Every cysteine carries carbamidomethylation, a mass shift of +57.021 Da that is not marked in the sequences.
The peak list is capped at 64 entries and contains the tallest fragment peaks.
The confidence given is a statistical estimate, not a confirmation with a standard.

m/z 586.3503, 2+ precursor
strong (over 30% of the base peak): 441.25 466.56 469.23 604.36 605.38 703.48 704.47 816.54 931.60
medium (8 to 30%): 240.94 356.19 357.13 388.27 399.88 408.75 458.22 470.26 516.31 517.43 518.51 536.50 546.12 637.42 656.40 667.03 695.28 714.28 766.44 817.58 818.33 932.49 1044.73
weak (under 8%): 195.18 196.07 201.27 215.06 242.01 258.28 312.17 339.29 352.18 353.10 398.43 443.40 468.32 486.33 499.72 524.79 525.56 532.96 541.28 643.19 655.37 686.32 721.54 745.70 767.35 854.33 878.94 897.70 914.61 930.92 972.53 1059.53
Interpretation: (fo)-IVDLVSELKK 85%
Modified residues: formylation on the N-terminus
Chemical formula: C53H94N12O17
Calculated monoisotopic mass: 1170.6860 Da
Error: +0.0 ppm
Intensity explained: 64%
Backbone bonds with an ion: 6 of 9
Organism: Homo sapiens
Measured neutral mass: 1170.686 Da
Residues the ladder does not order: I1-V2, L8-K10
Ions assigned: y3 = 388.27 | y4 = 517.43 | y5 = 604.36 | y6 = 703.48 | y6^2+ = 352.18 | y7 = 816.54 | y7^2+ = 408.75 | y8 = 931.60 | y8^2+ = 466.56 | b3 = 356.19 | b4 = 469.23 | b6 = 655.37 | y2-NH3 = 258.28 | y6-NH3 = 686.32 | y7-H2O^2+ = 399.88 | y8-NH3 = 914.61 | b6-H2O = 637.42 | b7-H2O = 766.44 | a4 = 441.25 | b4 iso1 = 470.26 | y5 iso1 = 605.38 | y6 iso1 = 704.47 | b7-H2O iso1 = 767.35 | y7 iso1 = 817.58

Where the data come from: Sample organism: Homo sapiens. The protease here was trypsin. The measurements used LTQ Orbitrap Elite as the mass spectrometer and CID for fragmentation. Fragments were measured at unit resolution, so match them within 0.5 m/z.